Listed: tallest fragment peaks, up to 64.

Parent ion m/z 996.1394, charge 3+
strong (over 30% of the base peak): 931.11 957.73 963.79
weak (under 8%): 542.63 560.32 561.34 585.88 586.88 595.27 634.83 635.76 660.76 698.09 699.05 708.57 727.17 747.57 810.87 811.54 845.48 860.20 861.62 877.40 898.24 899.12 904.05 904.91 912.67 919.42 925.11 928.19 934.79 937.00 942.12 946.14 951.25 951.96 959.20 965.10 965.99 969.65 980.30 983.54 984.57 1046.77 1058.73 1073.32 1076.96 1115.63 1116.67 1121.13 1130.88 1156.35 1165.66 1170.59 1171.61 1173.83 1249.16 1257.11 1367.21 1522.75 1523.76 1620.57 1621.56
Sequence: [+229.1629]-TESVTSGPLS[+79.9663]PEGS[+79.9663]PSK[+229.1629]S[+79.9663]PSK[+229.1629] (confidence 45%); or [+229.1629]-T[+79.9663]ESVTSGPLSPEGS[+79.9663]PSK[+229.1629]S[+79.9663]PSK[+229.1629] (confidence 10%); or [+229.1629]-TES[+79.9663]VTSGPLSPEGS[+79.9663]PSK[+229.1629]S[+79.9663]PSK[+229.1629] (confidence 10%); or [+229.1629]-TESVTS[+79.9663]GPLSPEGS[+79.9663]PSK[+229.1629]S[+79.9663]PSK[+229.1629] (confidence 5%)
The peaks do not settle the modification site.
Measured neutral mass: 2985.396 Da
Peak identities, taking the likeliest candidate: y3 +PSK[+229.1629] (560.32); b16(2+) (951.96); y9-H3PO4(2+) (698.09); y10-H3PO4 (1523.76); y13-H3PO4(2+) (951.25); p-H3PO4(3+) (963.79); y3 isotope (561.34)

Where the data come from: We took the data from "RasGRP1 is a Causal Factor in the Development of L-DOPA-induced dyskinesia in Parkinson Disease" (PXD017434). Taxonomy: Mus musculus. Sample conditions: material: striatum; treatment: L-DOPA; extract: phosphopeptide enrichment (Fe-NTA). The digest was prepared with trypsin. The instrument in this experiment was Orbitrap Fusion; ions were fragmented by CID. Fragment m/z values are accurate only to about 0.5.